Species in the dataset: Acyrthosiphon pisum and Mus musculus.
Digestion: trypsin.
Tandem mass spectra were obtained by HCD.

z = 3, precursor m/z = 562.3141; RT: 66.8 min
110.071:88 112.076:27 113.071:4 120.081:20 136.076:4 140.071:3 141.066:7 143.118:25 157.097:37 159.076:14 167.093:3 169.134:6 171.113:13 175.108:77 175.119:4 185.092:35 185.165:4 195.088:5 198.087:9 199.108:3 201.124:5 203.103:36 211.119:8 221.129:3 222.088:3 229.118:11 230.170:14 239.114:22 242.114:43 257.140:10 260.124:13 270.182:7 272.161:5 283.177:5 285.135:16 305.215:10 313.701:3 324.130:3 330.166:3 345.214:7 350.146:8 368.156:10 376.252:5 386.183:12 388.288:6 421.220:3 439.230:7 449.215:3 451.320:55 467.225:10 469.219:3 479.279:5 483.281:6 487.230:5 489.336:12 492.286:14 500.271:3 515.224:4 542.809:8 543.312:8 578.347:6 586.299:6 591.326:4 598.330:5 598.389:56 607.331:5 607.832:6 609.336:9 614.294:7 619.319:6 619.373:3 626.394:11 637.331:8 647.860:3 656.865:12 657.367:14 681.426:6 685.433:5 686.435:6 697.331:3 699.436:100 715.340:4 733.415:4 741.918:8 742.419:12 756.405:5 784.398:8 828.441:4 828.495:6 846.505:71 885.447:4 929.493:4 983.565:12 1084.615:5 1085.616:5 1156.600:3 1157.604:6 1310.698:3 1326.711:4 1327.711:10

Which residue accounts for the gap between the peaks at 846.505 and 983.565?
Between the peaks lies a gap of 137.060, matching histidine (H), for which the residue mass is 137.059.

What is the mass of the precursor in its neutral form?
Neutral mass = 3 × (m/z − 1.00728) = 1683.920 Da.

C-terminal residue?
It is lysine (K).

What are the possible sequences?
TTGIVETHFTFK[+304.2071] (near certain, 99%)

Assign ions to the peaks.
ion	m/z
y1	451.320
y2	598.389
y3	699.436
y4	846.505
y5	983.565
y5²⁺	492.286
y6	1084.615
y6²⁺	542.809
y7²⁺	607.331
y8²⁺	656.865
y10²⁺	741.918
b2	203.103
b3	260.124
y3-H2O	681.426
y4-H2O	828.495
y5-H2O²⁺	483.281
y7-H2O²⁺	598.330
y8-H2O²⁺	647.860
b2-H2O	185.092
b3-H2O	242.114
a2	175.108
internal-TG-H2O	141.066
internal-GI-CO	143.118
internal-TG	159.076
internal-GI	171.113
internal-VE-CO	201.124
internal-TH-CO	211.119
internal-VE	229.118
internal-TH	239.114
internal-HF-CO	257.140
internal-GIV	270.182
internal-TGI	272.161
internal-HF	285.135
internal-VET	330.166
internal-ETH-H2O	350.146
internal-ETH	368.156
internal-THF	386.183
internal-VETH	467.225
internal-THFT	487.230
internal-ETHF	515.224
imm(H)	110.071
imm(F)	120.081
tag ion	305.215
y6²⁺+i	543.312
y7²⁺+i	607.832
y8²⁺+i	657.367
y10²⁺+i	742.419
y6+i	1085.616

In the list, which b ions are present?
b2 and b3.

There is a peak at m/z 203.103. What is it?
mz=203.103; ion=b2; description=the first 2 residues (TT), charge 1+